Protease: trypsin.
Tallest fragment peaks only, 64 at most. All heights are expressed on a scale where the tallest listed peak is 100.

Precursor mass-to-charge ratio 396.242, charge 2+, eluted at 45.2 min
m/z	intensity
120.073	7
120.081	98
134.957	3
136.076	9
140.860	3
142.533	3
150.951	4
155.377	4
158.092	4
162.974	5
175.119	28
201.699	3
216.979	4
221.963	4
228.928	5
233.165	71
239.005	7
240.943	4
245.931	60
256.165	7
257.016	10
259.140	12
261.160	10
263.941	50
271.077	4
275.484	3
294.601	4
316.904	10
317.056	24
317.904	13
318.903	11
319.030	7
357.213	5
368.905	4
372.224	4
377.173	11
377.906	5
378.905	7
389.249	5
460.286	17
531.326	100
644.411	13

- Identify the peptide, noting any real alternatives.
  FIAAITR (confidence 0.98)

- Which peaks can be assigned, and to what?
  {"531.326": "y5", "120.081": "imm F", "233.165": "a2", "175.119": "y1", "460.286": "y4", "644.411": "y6", "259.140": "y2-NH3", "261.160": "b2", "256.165": "int IAA", "357.213": "int AAIT", "389.249": "y3", "372.224": "y3-NH3", "158.092": "y1-NH3"}

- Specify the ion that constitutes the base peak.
  m/z 531.326 = y5; the last 5 residues (AAITR), charge 1+.

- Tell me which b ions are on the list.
  b2.

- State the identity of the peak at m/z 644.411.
  Peak m/z 644.411 -> y6: the last 6 residues (IAAITR), charge 1+.

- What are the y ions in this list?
  y1, y3, y4, y5 and y6.